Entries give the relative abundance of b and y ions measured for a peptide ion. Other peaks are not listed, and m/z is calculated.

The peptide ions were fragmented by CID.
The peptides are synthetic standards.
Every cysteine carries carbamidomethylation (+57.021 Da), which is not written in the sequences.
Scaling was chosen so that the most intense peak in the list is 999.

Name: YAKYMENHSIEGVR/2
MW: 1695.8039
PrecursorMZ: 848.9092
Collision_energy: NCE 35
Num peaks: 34
274.187 26 y2
331.209 190 y3
363.203 67 b3
399.217 26 y7^2
456.238 22 y8^2
460.251 164 y4
519.229 80 b8^2
520.760 26 y9^2
526.266 232 b4
573.336 228 y5
586.280 86 y10^2
619.287 49 b10^2
657.307 143 b5
660.367 517 y6
667.812 140 y11^2
712.319 69 b12^2
731.859 999 y12^2
761.853 68 b13^2
767.378 211 y13^2
786.349 352 b6
797.426 359 y7
900.392 61 b7
911.469 388 y8
1037.451 186 b8
1040.512 426 y9
1124.483 75 b9
1171.552 768 y10
1237.567 82 b10
1334.616 624 y11
1366.610 267 b11
1423.631 5 b12
1462.711 35 y12
1522.699 139 b13
1533.748 3 y13

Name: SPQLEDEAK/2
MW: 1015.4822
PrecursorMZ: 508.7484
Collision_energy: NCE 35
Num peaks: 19
147.113 21 y1
185.092 133 b2
218.150 232 y2
296.135 28 y5^2
313.151 77 b3
347.193 224 y3
352.677 3 y6^2
416.706 344 y7^2
426.235 219 b4
462.219 312 y4
465.232 999 y8^2
555.277 138 b5
591.262 699 y5
670.304 236 b6
704.346 825 y6
799.347 213 b7
832.405 423 y7
870.384 92 b8
929.457 12 y8

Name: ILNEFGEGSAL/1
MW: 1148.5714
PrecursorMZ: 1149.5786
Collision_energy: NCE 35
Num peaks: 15
341.218 7 b3
347.193 1 y4
470.261 28 b4
476.235 19 y5
533.257 157 y6
617.329 171 b5
674.351 60 b6
680.325 236 y7
803.393 209 b7
809.368 70 y8
860.415 201 b8
923.411 197 y9
947.447 514 b9
1018.484 999 b10
1036.495 24 y10

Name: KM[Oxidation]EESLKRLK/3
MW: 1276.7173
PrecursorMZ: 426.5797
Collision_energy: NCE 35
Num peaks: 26
147.113 19 y1
208.653 1 y3^2
260.197 9 y2
272.700 16 y4^2
276.138 10 b2
311.131 10 b5^2
329.242 18 y5^2
367.673 15 b6^2
372.758 298 y6^2
405.180 999 b3
416.298 77 y3
431.721 7 b7^2
437.279 102 y7^2
501.801 120 y8^2
509.771 13 b8^2
534.223 217 b4
544.393 136 y4
575.318 885 y9^2
621.255 22 b5
657.477 10 y5
734.339 8 b6
744.509 8 y6
862.434 2 b7
873.552 2 y7
1002.594 1 y8
1018.535 1 b8

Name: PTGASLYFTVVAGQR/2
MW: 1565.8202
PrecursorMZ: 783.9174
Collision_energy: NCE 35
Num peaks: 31
256.129 23 b3
303.178 14 y2
327.166 94 b4
360.199 143 y3
365.714 1 y7^2
414.198 54 b5
431.236 259 y4
439.248 6 y8^2
527.282 85 b6
530.305 357 y5
577.322 10 y10^2
629.373 234 y6
656.356 4 y12^2
684.867 8 y13^2
690.346 152 b7
730.421 443 y7
735.391 21 y14^2
837.414 86 b8
877.489 808 y8
938.462 52 b9
1037.530 68 b10
1040.552 999 y9
1136.599 109 b11
1153.636 230 y10
1207.636 76 b12
1240.668 281 y11
1264.657 8 b13
1311.706 34 y12
1368.727 144 y13
1392.716 18 b14
1469.775 21 y14

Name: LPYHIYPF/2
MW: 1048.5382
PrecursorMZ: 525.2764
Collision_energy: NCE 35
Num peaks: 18
166.086 33 y1
211.144 10 b2
256.137 1 b4^2
263.139 788 y2
338.676 1 y5^2
374.207 6 b3
394.211 33 b6^2
426.202 149 y3
442.737 225 b7^2
468.734 154 y7^2
511.266 85 b4
539.286 3 y4
624.350 146 b5
676.345 9 y5
787.414 999 b6
839.409 27 y6
884.466 23 b7
936.461 36 y7

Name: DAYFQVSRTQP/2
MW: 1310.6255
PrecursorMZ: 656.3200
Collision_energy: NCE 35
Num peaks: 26
187.071 1 b2
244.129 11 y2
344.193 1 y6^2
345.177 32 y3
350.135 34 b3
408.222 1 y7^2
481.756 7 y8^2
484.235 108 b8^2
497.203 29 b4
501.278 28 y4
534.759 96 b9^2
563.288 19 y9^2
588.310 64 y5
598.788 999 b10^2
598.807 999 y10^2
625.262 60 b5
687.378 30 y6
724.330 72 b6
811.362 39 b7
815.437 27 y7
962.505 24 y8
967.463 248 b8
1068.511 73 b9
1125.569 1 y9
1196.569 422 b10
1196.606 422 y10

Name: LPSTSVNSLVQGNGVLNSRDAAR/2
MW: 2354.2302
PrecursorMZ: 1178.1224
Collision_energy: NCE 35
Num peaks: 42
399.224 4 b4
432.220 24 y4
486.256 6 b5
585.324 11 b6
588.321 7 y5
615.321 13 y12^2
675.353 9 y6
679.350 8 y13^2
699.367 21 b7
728.884 6 y14^2
785.426 17 y15^2
786.399 18 b8
789.396 4 y7
828.942 10 y16^2
899.483 33 b9
902.480 180 y8
935.498 29 y18^2
962.516 13 b19^2
998.552 101 b10
1001.549 15 y9
1020.029 106 b20^2
1055.548 91 b21^2
1058.570 999 y10
1073.054 64 y21^2
1091.067 19 b22^2
1126.610 61 b11
1172.613 4 y11
1183.632 3 b12
1229.635 11 y12
1297.675 15 b13
1354.696 4 b14
1357.693 20 y13
1453.765 4 b15
1456.761 13 y14
1569.846 8 y15
1656.878 3 y16
1680.891 7 b17
1767.924 1 b18
1770.921 2 y17
1869.989 4 y18
1924.025 11 b19
1957.021 3 y19

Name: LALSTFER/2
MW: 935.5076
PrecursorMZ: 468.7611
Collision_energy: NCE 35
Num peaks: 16
175.119 27 y1
185.128 410 b2
298.213 206 b3
304.162 31 y2
320.158 2 y5^2
376.701 243 y6^2
385.245 109 b4
412.219 20 y7^2
451.230 690 y3
486.292 32 b5
552.278 217 y4
633.361 18 b6
639.310 638 y5
752.394 999 y6
762.403 20 b7
823.431 97 y7

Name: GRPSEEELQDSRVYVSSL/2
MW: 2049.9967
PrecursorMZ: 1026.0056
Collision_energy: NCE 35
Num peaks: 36
306.166 1 y3
398.215 4 b4
405.234 3 y4
513.267 2 y9^2
527.257 42 b5
568.298 4 y5
571.260 3 b10^2
577.296 4 y10^2
656.300 53 b6
667.366 6 y6
692.826 36 b12^2
698.359 11 y12^2
742.360 21 b13^2
785.342 91 b7
823.467 43 y7
823.892 43 b14^2
827.402 7 y14^2
873.426 26 b15^2
898.427 29 b8
910.499 999 y8
916.942 30 b16^2
919.444 19 y16^2
960.458 77 b17^2
997.495 43 y17^2
1141.512 924 b10
1153.585 28 y10
1228.544 10 b11
1266.669 78 y11
1384.645 4 b12
1395.711 58 y12
1483.714 2 b13
1524.754 49 y13
1646.777 1 b14
1653.797 10 y14
1740.829 10 y15
1837.881 84 y16

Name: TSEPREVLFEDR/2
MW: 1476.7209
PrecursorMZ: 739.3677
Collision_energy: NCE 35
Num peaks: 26
290.146 135 y2
318.130 1 b3
400.201 1 b7^2
415.182 1 b4
419.188 11 y3
454.230 11 y7^2
530.277 5 b9^2
532.280 5 y8^2
566.257 29 y4
571.283 23 b5
580.807 999 y9^2
645.328 14 y10^2
652.312 3 b11^2
679.341 49 y5
688.844 11 y11^2
700.326 24 b6
778.409 40 y6
799.394 17 b7
907.452 43 y7
912.479 40 b8
1059.547 36 b9
1063.553 1 y8
1160.606 20 y9
1188.589 230 b10
1303.616 192 b11
1376.680 1 y11

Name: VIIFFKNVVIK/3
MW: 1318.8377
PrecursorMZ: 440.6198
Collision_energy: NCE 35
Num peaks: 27
147.113 4 y1
180.136 1 y3^2
213.160 108 b2
260.197 5 y2
326.244 11 b3
350.739 3 y6^2
359.265 15 y3
374.741 9 b6^2
424.274 28 y7^2
431.763 49 b7^2
458.334 4 y4
473.312 5 b4
481.297 4 b8^2
497.808 110 y8^2
530.831 3 b9^2
554.350 999 y9^2
572.377 15 y5
587.373 3 b10^2
610.892 229 y10^2
620.381 13 b5
700.472 4 y6
748.476 3 b6
847.540 5 y7
862.519 2 b7
961.587 4 b8
994.608 1 y8
1060.655 1 b9